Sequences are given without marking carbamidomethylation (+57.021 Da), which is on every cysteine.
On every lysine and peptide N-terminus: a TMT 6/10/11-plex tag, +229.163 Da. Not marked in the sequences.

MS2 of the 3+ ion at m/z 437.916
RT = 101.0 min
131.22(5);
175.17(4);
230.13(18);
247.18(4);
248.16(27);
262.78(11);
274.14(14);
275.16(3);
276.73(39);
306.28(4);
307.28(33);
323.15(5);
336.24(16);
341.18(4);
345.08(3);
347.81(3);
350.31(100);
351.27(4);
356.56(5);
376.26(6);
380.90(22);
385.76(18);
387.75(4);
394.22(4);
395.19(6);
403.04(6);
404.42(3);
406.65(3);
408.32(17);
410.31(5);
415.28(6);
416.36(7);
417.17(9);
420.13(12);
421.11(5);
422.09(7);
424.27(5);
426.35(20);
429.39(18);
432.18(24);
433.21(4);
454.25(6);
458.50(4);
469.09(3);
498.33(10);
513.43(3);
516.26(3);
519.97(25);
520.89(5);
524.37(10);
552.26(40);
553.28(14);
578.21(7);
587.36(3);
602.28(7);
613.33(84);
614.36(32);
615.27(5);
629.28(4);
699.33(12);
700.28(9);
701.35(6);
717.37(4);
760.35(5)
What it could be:
1. GQHFPIEVR [confident, 99%]
Chemical formula: C57[13C]4H95N16[15N]O15
Calculated mass: 1310.7298 Da
Cleavages seen: 8 of 8
Neutral mass: 1310.726 Da
Cleavage: one end was not made by the enzyme
Order not shown by the fragments: none
Fragment annotation: 175.17 y1+ +R; 274.14 y2+ +V; 403.04 y3+ +E; 516.26 y4+ +I; 613.33 y5+ +P; 307.28 y5++; 760.35 y6+ +F; 380.90 y6++; 513.43 y8++ +QH; 415.28 b2+ +GQ; 552.26 b3+ +H; 276.73 b3++; 699.33 b4+ +F; 350.31 b4++; 519.97 b7++ +PIE; 524.37 a3+; 432.18 prec-H2O+++; 553.28 b3+ isotope; 614.36 y5+ isotope

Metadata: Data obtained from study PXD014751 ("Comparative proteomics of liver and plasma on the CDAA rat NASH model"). Sample source (organism): Rattus norvegicus. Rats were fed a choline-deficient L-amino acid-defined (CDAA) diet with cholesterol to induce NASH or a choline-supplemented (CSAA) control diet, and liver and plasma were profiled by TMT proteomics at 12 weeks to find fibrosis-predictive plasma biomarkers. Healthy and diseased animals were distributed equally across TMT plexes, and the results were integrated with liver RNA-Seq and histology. Recorded for this sample: strain: Han Wistar (RjHan:WI); time: 12 weeks on diet; diet: CDAA and CSAA animals mixed in one TMT plex. Protein digestion was performed with trypsin. Fragment spectra were generated by CID and measured on Orbitrap Fusion Lumos. Low-resolution MS/MS; allow 0.5 m/z on fragment masses.